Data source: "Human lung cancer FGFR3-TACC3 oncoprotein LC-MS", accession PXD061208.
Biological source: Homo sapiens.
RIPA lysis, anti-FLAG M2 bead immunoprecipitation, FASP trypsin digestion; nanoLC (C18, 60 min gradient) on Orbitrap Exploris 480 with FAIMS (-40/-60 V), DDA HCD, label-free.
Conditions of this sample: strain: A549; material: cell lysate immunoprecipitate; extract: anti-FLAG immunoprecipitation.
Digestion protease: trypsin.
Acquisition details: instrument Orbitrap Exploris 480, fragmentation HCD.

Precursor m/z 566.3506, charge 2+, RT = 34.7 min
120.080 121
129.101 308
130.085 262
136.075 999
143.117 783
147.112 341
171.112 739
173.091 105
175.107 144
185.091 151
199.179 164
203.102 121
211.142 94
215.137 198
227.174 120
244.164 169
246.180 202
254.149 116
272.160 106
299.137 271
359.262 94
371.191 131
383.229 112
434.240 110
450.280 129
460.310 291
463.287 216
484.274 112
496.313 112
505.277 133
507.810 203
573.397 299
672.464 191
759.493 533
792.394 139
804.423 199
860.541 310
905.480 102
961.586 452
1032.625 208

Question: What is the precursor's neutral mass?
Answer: 1130.687 Da, which is the difference m/z − 1.00728 multiplied by 2.

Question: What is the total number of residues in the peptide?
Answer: 11 residues in total.

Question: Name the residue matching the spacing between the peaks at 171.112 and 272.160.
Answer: The spacing comes out at 101.048. That corresponds to threonine (T), residue mass 101.048.

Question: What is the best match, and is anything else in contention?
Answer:
1. VATTSVITIVK	firm

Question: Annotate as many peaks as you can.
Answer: y1-H2O 129.10; y1-NH3 130.09; a2 143.12; y1 147.11; b2 171.11; internal-AT 173.09; internal-TT-CO 175.11; internal-TT-H2O 185.09; internal-TT 203.10; internal-IT 215.14; a3 244.16; y2 246.18; b3-H2O 254.15; b3 272.16; y3 359.26; y4 460.31; y10-H2O 2+ 507.81; y5 573.40; y6 672.46; y7 759.49; y8 860.54; y9 961.59; y10 1032.63